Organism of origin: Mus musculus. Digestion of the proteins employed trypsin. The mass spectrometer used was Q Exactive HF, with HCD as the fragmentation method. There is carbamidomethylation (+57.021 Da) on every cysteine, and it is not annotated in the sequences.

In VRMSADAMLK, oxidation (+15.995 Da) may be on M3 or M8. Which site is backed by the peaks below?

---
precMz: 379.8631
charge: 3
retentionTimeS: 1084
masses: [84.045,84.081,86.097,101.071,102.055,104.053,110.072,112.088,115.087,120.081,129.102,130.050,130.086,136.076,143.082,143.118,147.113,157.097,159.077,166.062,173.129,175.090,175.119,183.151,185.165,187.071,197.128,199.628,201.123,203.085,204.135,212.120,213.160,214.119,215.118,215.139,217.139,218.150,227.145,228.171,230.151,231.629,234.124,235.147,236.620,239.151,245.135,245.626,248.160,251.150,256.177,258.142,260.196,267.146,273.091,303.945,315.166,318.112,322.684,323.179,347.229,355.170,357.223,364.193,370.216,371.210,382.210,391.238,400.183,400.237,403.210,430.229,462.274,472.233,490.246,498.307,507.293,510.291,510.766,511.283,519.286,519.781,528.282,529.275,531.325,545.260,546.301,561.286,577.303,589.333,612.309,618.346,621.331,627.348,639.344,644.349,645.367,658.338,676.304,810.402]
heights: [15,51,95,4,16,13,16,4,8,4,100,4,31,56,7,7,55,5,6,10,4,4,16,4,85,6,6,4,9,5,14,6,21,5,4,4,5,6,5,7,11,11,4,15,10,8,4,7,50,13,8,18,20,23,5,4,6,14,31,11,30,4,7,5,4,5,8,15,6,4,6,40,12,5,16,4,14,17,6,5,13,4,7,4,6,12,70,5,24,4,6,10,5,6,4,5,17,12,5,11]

Localization to M3 is in line with y3 at 391.238, b4 at 490.246 and y5 at 577.303; localization to M8 is not. The site turns out to be M3: VRM[Oxidation]SADAMLK.

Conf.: 99%
Peaks accounted for: 84.081 is K-NH3 immonium | 86.097 is L/I immonium | 104.053 is M immonium | 112.088 is R-NH3 immonium | 120.081 is b2-NH3^2 | 129.102 is y1-H2O | 130.086 is y1-NH3 | 147.113 is y1 | 236.620 is b4-H2O^2 | 239.151 is b2-NH3 | 245.626 is b4^2 | 256.177 is b2 | 260.196 is y2 | 318.112 is internal DAM | 391.238 is y3 | 403.210 is b3 | 462.274 is y4 | 472.233 is b4-H2O | 490.246 is b4 | 561.286 is b5 | 577.303 is y5 | 612.309 is b6-CH4SO | 676.304 is b6
Looks chimeric with: VKVGNEYVTK (3+, m/z 379.55): 228.171 is b2 | 248.160 is y2 | 347.229 is y3 | 498.307 is b5 | 510.291 is y4 | 627.348 is b6 | 810.402 is y7